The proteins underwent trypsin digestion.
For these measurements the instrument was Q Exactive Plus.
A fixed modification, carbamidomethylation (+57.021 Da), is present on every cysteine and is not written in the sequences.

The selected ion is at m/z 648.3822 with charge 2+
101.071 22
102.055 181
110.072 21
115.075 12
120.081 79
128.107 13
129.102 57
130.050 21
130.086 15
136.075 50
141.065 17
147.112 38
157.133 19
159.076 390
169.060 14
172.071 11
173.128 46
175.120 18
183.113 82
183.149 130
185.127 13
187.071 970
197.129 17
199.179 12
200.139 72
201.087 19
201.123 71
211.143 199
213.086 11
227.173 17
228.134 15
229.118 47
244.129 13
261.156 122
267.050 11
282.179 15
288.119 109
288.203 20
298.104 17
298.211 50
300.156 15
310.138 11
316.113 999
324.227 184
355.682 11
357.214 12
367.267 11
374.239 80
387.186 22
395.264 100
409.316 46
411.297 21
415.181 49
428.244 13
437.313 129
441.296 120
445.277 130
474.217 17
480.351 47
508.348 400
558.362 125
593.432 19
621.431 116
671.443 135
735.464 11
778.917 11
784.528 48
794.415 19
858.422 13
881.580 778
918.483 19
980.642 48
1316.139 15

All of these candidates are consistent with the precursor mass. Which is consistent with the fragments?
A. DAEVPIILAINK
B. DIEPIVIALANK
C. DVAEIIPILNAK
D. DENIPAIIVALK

DAEVPIILAINK, option A.

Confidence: 99%
What each peak is: 102.06 (immonium E); 129.10 (y1-H2O); 130.09 (y1-NH3); 147.11 (y1); 157.13 (internal LA-CO); 159.08 (a2); 169.06 (b2-H2O); 183.15 (internal PI-CO); 185.13 (internal LA); 187.07 (b2); 197.13 (internal VP); 199.18 (internal II-CO); 200.14 (internal IN-CO); 201.09 (internal AE); 201.12 (internal EV-CO); 211.14 (internal PI); 227.17 (internal II); 228.13 (internal IN); 229.12 (internal EV); 244.13 (y2-NH3); 261.16 (y2); 288.12 (a3); 298.10 (b3-H2O); 298.21 (internal ILA); 300.16 (internal AEV); 316.11 (b3); 324.23 (internal PII); 357.21 (y3-NH3); 374.24 (y3); 387.19 (a4); 411.30 (internal IILA); 415.18 (b4); 437.31 (internal PIIL); 441.30 (y8++); 445.28 (y4); 508.35 (internal PIILA); 558.36 (y5); 621.43 (internal PIILAI); 671.44 (y6); 784.53 (y7); 881.58 (y8); 980.64 (y9)